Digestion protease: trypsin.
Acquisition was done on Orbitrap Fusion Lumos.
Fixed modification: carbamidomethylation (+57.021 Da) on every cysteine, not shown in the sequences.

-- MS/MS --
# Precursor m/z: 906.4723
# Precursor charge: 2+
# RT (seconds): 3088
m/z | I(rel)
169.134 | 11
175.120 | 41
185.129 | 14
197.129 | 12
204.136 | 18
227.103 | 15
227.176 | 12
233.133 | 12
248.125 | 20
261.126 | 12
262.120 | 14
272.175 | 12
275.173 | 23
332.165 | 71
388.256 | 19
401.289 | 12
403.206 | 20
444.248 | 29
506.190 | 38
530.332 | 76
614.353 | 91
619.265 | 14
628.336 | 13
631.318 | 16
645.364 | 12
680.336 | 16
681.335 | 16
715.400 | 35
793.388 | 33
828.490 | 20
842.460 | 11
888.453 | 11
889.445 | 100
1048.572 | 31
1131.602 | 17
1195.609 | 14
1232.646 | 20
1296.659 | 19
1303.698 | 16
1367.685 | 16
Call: IAM(+15.99)LATM(+15.99)GYITPEIAGK - almost certain, 99%
Mods: oxidation on M3 and oxidation on M7 | Calculated mass: 1810.9209 Da | Matched intensity: 42% | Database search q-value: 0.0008 | Observed mass: 1810.930 Da
Ion assignments: b2 (185.129), y2 (204.136), y3 (275.173), b3 (332.165), y4 (388.256), int(AM(+15.99)LA) (403.206), y6 (614.353), y7 (715.400), y8 (828.490), y10 (1048.572), y11-64 (1131.602), y11 (1195.609), y12 (1296.659), y13-64 (1303.698), y13 (1367.685)